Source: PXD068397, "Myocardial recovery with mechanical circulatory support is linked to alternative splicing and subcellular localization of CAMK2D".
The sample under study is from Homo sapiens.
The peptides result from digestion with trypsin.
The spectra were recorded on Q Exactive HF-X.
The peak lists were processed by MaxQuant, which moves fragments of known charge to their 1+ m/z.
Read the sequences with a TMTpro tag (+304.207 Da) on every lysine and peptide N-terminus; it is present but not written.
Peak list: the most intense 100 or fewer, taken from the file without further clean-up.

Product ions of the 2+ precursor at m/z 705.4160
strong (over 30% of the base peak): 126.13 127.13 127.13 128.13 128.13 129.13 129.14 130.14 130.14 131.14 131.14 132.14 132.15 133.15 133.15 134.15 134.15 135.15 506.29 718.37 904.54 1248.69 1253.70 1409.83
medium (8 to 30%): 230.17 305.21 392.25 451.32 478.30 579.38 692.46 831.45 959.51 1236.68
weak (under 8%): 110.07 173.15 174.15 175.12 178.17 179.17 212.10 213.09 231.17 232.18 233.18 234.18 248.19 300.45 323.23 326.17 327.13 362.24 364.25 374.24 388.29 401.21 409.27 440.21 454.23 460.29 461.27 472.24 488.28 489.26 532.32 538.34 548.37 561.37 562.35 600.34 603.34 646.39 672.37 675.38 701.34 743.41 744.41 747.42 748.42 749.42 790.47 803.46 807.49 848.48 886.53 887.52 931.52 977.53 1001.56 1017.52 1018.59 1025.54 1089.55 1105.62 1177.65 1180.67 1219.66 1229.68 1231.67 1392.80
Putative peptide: SNPDLQK - 99%
Mods: only the fixed ones | Molecular formula: C49[13C]14H106N12[15N]4O19 | Theoretical neutral mass: 1408.8171 Da | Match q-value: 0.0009 | Species: Homo sapiens | Residues whose order the peaks leave open: none
Peak assignments:
* 126.13 = tag reporter
* 127.13 = tag reporter
* 127.13 = tag reporter
* 128.13 = tag reporter
* 128.13 = tag reporter
* 129.13 = tag reporter
* 129.14 = tag reporter
* 130.14 = tag reporter
* 130.14 = tag reporter
* 131.14 = tag reporter
* 131.14 = tag reporter
* 132.14 = tag reporter
* 132.15 = tag reporter
* 133.15 = tag reporter
* 133.15 = tag reporter
* 134.15 = tag reporter
* 134.15 = tag reporter
* 135.15 = tag reporter
* 212.10 = internal-NP
* 213.09 = internal-PD
* 305.21 = cleaved tag
* 326.17 = internal-PDL
* 327.13 = internal-NPD
* 364.25 = a1
* 392.25 = b1
* 440.21 = internal-NPDL
* 451.32 = y1
* 454.23 = internal-PDLQ
* 478.30 = a2
* 488.28 = b2-H2O
* 489.26 = b2-NH3
* 506.29 = b2
* 561.37 = y2-H2O
* 562.35 = y2-NH3
* 579.38 = y2
* 603.34 = b3
* 692.46 = y3
* 701.34 = b4-NH3
* 718.37 = b4
* 790.47 = y4-NH3
* 803.46 = a5
* 807.49 = y4
* 831.45 = b5
* 886.53 = y5-H2O
* 887.52 = y5-NH3
* 904.54 = y5
* 931.52 = a6
* 959.51 = b6
* 1001.56 = y6-NH3
* 1018.59 = y6
* 1409.83 = p